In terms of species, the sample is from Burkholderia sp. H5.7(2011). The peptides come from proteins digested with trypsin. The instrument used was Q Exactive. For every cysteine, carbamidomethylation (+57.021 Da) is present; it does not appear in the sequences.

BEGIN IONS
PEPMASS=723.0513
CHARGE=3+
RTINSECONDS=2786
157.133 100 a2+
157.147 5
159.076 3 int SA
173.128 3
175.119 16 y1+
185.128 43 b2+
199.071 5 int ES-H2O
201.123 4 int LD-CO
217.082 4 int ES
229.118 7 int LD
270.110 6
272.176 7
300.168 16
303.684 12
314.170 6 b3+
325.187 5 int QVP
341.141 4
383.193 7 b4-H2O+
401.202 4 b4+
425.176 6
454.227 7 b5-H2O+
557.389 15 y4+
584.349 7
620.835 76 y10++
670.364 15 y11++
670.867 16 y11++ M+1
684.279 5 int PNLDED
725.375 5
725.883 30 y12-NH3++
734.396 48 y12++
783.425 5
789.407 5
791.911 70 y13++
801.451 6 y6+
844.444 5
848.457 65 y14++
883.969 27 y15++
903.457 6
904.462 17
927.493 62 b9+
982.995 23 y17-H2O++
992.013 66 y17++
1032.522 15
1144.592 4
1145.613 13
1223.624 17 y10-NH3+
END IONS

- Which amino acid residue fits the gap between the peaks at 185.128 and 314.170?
  The separation is 129.042, consistent with glutamate (E) at residue mass 129.043.

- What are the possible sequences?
  AIESALDQVPNLDEDRILR
Assignment confidence: very strong, 99%
Next best: none found

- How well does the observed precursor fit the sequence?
  Calculated m/z: 723.0500; error: +1.8 ppm.

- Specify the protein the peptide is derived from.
  NAD-glutamate dehydrogenase (CO711_26685, A0ABM6P1C5, Burkholderia cepacia), residues 727 to 745.

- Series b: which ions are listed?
  b2, b3, b4 and b9.